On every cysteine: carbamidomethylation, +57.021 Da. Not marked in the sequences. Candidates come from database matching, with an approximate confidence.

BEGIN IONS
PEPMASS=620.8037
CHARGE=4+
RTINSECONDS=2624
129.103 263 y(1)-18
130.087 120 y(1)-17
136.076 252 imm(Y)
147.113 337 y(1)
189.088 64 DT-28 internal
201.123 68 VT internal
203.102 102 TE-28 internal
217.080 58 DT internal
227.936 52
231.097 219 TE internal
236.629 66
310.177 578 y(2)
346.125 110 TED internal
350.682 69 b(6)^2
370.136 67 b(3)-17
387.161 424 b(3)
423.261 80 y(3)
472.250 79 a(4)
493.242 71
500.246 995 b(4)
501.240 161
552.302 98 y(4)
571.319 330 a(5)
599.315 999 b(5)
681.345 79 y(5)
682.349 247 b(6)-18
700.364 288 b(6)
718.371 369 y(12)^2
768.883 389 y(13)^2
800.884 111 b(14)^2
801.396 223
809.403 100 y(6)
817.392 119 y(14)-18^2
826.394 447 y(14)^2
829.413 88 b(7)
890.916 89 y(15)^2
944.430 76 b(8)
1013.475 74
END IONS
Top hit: DRDLVTEDTGVRNEAQEEIYK
Certainty: 0.99
Molecular formula: C103H166N30O41
Monoisotopic mass: 2479.1827 Da
Precursor mass error: +1.2 ppm
Bond coverage: 14 of 20
Protein: Nucleolar GTP-binding protein 2 (GNL2, Q13823)
Measured neutral mass: 2479.186 Da

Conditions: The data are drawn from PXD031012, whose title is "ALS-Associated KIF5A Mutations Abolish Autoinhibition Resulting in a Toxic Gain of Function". Origin (species): Homo sapiens. Recorded for this sample: strain: SK-N-AS; material: cell lysate; genotype: V5-KIF5A wild type; treatment: anti-V5 immunoprecipitation; time: 24 h after transfection; extract: V5 immunoprecipitate eluate; method: nanoLC C18, positive mode, DDA, Q Exactive. Enzymatic digestion was performed using trypsin.